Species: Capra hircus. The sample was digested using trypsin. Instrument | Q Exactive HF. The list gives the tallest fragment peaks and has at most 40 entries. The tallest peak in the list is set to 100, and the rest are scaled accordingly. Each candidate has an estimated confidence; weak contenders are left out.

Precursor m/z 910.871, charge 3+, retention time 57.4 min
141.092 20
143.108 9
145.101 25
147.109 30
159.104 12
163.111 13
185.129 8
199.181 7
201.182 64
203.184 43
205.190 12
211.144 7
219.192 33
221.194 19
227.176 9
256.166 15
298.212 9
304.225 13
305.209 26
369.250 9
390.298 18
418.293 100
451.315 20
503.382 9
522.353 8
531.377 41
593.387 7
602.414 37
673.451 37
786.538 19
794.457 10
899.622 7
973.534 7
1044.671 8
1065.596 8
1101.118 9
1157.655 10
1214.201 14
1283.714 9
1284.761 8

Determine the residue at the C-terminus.
K = lysine.

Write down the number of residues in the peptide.
A total of 21 residues.

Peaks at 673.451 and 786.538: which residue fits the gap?
The spacing comes out at 113.087. That corresponds to leucine or isoleucine (L/I), residue mass 113.084.

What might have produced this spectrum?
- (itraq8)-LLAALLEDEGGSGRPLLQAAK(itraq8) (very high)

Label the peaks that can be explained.
185.129 internal-LA | 199.181 internal-LL-28 | 211.144 internal-PL | 227.176 internal-LL | 256.166 internal-LAA | 298.212 internal-ALL | 305.209 intact tag | 369.250 internal-LAAL | 390.298 a1 | 418.293 b1 | 451.315 y1 | 503.382 a2 | 522.353 y2 | 531.377 b2 | 593.387 y3 | 602.414 b3 | 673.451 b4 | 786.538 b5 | 794.457 y13^2 | 899.622 b6 | 1044.671 y7

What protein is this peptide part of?
Talin 1 (TLN1, A0A452DTD0), residues 593 to 613; number of other genes with the same peptide: 1.

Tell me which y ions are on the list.
y1, y2, y3, y7 and y13.